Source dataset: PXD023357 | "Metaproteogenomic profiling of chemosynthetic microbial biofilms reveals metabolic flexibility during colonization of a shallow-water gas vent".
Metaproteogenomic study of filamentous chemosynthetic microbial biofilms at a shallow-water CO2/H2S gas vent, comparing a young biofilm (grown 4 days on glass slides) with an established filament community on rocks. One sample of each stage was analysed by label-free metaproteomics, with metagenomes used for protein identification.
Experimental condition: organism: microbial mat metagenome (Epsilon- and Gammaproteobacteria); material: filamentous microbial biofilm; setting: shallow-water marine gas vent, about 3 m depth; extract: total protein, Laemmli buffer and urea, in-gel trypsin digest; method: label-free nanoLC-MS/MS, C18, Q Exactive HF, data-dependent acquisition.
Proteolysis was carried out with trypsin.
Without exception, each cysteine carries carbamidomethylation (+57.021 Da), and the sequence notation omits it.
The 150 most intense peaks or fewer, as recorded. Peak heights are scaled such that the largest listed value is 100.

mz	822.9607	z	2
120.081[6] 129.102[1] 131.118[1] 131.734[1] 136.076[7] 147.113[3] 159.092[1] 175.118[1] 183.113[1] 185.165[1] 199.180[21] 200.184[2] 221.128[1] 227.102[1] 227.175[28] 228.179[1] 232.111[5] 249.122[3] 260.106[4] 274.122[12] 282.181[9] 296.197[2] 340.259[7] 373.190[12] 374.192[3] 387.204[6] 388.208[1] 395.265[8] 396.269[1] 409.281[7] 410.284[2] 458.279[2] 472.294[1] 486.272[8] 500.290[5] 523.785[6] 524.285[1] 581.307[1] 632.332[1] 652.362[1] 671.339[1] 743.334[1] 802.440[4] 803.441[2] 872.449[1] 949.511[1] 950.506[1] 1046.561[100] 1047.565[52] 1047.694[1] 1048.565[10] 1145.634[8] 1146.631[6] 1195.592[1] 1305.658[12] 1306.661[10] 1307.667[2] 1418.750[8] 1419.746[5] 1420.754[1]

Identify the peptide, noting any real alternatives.
IIICVPFGLTQVER
Certainty: confident, 99%
Also possible: none found

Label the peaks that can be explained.
1046.561 y9, 1047.565 y9 13C, 227.175 b2, 199.180 a2, 274.122 internal IC, 1305.658 y11, 373.190 internal ICV, 1048.565 y9 13C2, 1306.661 y11 13C, 1145.634 y10, 1418.750 y12, 486.272 internal IICV, 340.259 b3, 387.204 internal IIC, 120.081 immonium F, 523.785 y9++, 1146.631 y10 13C, 500.290 b4, 1419.746 y12 13C, 232.111 internal CV-CO, 802.440 y7, 260.106 internal CV, 374.192 internal ICV 13C, 1307.667 y11 13C2, 803.441 y7 13C, 200.184 a2 13C, 175.118 y1, 632.332 y5, 949.511 y8, 472.294 a4, 524.285 y9++ 13C, 228.179 b2 13C, 388.208 internal IIC 13C, 950.506 y8 13C, 1420.754 y12 13C2